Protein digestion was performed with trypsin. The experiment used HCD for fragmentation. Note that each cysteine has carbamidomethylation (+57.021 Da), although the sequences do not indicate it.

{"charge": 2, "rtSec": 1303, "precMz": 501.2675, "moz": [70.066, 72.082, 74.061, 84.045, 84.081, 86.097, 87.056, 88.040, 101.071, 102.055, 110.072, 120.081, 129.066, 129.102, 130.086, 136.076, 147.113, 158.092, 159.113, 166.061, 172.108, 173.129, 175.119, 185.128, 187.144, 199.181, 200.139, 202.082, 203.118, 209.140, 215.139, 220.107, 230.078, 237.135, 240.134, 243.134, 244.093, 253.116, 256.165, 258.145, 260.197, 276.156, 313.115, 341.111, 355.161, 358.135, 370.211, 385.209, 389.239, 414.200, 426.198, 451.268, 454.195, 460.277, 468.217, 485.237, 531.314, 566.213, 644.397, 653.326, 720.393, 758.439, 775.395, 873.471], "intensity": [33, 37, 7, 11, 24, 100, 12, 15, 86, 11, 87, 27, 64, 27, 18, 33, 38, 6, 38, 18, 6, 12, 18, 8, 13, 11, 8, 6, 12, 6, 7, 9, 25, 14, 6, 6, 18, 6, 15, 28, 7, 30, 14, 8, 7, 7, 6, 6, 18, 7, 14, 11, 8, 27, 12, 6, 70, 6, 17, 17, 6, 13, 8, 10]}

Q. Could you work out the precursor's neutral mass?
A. Computed: 1000.520 Da. Method: (m/z − 1.00728) × 2.

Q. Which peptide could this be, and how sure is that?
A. GADNIAAIEK 99%

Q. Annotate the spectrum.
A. E-H2O immonium at 84.05; K-NH3 immonium at 84.08; L/I immonium at 86.10; N immonium at 87.06; D immonium at 88.04; a2 at 101.07; E immonium at 102.06; b2 at 129.07; y1-H2O at 129.10; y1-NH3 at 130.09; y1 at 147.11; int. IA at 185.13; int. DN-CO at 202.08; int. IE-CO at 215.14; int. DN at 230.08; int. IE at 243.13; b3 at 244.09; int. IAA at 256.17; y2-H2O at 258.15; y2 at 276.16; b4-NH3 at 341.11; b4 at 358.14; int. NIAA at 370.21; int. AAIE at 385.21; y3 at 389.24; int. ADNI at 414.20; b5-NH3 at 454.20; y4 at 460.28; y5 at 531.31; y6 at 644.40; y7 at 758.44; y8 at 873.47

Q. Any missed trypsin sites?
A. None.